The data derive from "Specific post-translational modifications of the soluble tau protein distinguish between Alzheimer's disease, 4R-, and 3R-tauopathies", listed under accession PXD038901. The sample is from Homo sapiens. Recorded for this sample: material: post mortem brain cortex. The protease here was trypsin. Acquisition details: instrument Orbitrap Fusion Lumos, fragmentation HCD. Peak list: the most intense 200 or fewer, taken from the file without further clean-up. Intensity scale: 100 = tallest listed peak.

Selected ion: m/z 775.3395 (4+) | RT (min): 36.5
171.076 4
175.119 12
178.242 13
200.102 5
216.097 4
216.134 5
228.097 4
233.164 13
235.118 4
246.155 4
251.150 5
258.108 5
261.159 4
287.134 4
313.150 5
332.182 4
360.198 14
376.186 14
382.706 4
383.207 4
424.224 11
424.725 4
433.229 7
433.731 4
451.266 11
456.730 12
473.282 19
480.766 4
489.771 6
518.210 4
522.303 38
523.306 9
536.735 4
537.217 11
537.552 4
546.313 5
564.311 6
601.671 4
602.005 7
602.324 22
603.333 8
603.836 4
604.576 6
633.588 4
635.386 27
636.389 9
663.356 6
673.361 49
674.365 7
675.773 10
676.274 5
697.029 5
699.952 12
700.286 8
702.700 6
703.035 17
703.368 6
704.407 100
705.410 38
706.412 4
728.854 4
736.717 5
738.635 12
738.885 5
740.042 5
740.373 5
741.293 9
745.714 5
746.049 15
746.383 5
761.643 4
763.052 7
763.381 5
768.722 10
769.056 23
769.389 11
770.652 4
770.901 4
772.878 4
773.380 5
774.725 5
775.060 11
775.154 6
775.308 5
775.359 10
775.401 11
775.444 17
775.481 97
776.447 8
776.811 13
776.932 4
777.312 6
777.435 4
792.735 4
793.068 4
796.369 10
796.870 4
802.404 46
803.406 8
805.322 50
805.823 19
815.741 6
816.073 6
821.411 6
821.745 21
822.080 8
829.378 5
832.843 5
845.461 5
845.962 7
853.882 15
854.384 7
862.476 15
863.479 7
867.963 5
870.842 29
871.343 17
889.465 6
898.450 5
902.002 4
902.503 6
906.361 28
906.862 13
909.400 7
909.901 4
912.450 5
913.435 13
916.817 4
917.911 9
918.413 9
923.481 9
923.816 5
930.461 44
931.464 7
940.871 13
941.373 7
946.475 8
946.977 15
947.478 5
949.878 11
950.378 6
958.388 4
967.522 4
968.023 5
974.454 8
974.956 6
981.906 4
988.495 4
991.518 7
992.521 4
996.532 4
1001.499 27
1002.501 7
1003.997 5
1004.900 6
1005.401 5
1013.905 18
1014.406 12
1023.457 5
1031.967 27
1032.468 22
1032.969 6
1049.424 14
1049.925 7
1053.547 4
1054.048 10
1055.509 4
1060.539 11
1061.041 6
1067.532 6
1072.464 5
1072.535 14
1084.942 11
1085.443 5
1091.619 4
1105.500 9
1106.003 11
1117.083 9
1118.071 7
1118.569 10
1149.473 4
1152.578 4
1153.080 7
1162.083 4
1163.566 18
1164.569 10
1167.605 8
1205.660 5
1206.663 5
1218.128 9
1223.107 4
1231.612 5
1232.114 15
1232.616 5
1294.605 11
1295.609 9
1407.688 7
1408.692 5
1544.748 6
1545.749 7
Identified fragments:
y1 175.12
int(QA) 200.10
int(SQ) 216.10
y2 246.16
int(QE) 258.11
int(ASQ) 287.13
y3 360.20
y8-H2O^2 456.73
y4 473.28
b13^3 518.21
b9^2 536.74
b14^3 537.22
b14^3 13C 537.55
y5 602.32
y5 13C 603.33
b16^3 604.58
b17^3 633.59
y6 673.36
y6 13C 674.37
b11^2 675.77
b11^2 13C 676.27
b19^3 699.95
b19^3 13C 700.29
b12^2 741.29
y7 802.40
y7 13C 803.41
b14^2 805.32
b14^2 13C 805.82
b7 829.38
b15^2 870.84
b15^2 13C 871.34
b16^2 906.36
b16^2 13C 906.86
y8-H2O 912.45
y8-NH3 913.44
y8 930.46
y8 13C 931.46
b17-H2O^2 940.87
b17-H2O^2 13C 941.37
b17^2 949.88
b17^2 13C 950.38
y9 1001.50
y9 13C 1002.50
b18-H2O^2 1004.90
b18-H2O^2 13C 1005.40
b18^2 1013.91
b18^2 13C 1014.41
b19^2 1049.42
b19^2 13C 1049.93
y10-NH3 1055.51
b9 1072.46
y10 1072.54
b20^2 1084.94
b20^2 13C 1085.44
Best candidate: RKQDDADQDM[+15.9949]MMAGMASQAAQEAEINAR
Posterior probability: 0.50
Alternative assignments: RKQDDADQDMM[+15.9949]MAGMASQAAQEAEINAR (0.45)
From protein: Laminin subunit gamma-1 (LAMC1, P11047)
Measured neutral mass: 3097.329 Da